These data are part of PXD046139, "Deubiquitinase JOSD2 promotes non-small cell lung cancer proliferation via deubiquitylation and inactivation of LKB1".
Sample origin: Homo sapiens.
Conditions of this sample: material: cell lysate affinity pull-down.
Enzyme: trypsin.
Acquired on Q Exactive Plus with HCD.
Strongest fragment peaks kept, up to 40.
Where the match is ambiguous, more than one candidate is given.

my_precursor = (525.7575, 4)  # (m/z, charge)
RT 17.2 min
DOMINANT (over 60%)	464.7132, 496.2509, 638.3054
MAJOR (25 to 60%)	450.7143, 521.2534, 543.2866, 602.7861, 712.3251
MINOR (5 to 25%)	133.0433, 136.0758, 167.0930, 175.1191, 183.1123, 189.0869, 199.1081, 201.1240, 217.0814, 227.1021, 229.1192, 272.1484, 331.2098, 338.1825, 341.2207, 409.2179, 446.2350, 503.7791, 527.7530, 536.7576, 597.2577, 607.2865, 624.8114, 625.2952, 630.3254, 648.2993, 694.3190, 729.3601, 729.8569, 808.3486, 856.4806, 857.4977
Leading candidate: [+43.0058]-RHEMPPHIYAISESAYR
ID confidence: 0.65
Neutral mass: 2099.001 Da
Fragment ions: 638.3054 b10^2+, 496.2509 y4, 464.7132 b7^2+, 602.7861 b9^2+, 521.2534 b8^2+, 712.3251 y6, 625.2952 y5, 201.1240 int(IS), 338.1825 y2, 409.2179 y3, 175.1191 y1, 136.0758 imm Y, 729.8569 b12-17^2+, 729.3601 b12-18^2+, 217.0814 int(SE), 189.0869 int(SE-28), 597.2577 b4, 183.1123 int(IS-18), 607.2865 y5-18